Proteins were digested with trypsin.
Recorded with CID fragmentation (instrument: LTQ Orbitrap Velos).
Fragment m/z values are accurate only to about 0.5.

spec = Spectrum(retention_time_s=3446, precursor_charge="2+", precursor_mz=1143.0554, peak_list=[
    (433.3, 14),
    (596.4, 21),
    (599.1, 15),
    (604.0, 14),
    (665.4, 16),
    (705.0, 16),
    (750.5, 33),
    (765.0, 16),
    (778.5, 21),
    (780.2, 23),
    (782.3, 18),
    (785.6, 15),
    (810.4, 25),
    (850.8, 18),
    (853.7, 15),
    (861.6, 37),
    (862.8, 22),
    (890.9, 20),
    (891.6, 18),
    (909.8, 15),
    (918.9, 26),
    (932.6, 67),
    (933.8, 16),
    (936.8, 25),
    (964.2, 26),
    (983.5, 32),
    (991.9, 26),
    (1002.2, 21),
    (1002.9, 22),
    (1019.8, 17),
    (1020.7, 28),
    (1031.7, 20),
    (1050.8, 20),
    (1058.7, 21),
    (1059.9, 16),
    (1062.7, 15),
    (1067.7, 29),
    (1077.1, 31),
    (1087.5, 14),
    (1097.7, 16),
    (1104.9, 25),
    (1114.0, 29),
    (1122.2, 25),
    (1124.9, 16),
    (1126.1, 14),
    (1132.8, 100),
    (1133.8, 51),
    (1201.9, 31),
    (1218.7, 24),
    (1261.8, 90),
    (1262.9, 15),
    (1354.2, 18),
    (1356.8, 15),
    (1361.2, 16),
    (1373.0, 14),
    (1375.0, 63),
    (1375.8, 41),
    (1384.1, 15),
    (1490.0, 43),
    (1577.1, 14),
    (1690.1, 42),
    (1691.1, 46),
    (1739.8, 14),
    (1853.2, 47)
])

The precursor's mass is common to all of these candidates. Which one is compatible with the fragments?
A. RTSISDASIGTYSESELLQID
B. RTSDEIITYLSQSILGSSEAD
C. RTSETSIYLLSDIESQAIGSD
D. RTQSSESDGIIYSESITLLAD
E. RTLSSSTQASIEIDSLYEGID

Option: E; peptide: RTLSSSTQASIEIDSLYEGID. Ion types: b and y; matched: 3 for A, 2 for B, 0 for C, 2 for D and 13 for E.

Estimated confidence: 99%
Explained peaks: 433.3: y4, 596.4: y5, 861.6: b8, 932.6: b9, 1019.8: b10, 1132.8: b11, 1261.8: b12, 1375.0: b13, 1490.0: b14, 1577.1: b15, 1690.1: b16, 1853.2: b17, 991.9: b18²⁺, 778.5: y7-H2O, 1356.8: b13-H2O, 862.8: b8 M+1, 933.8: b9 M+1, 1133.8: b11 M+1, 1262.9: b12 M+1, 1691.1: b16 M+1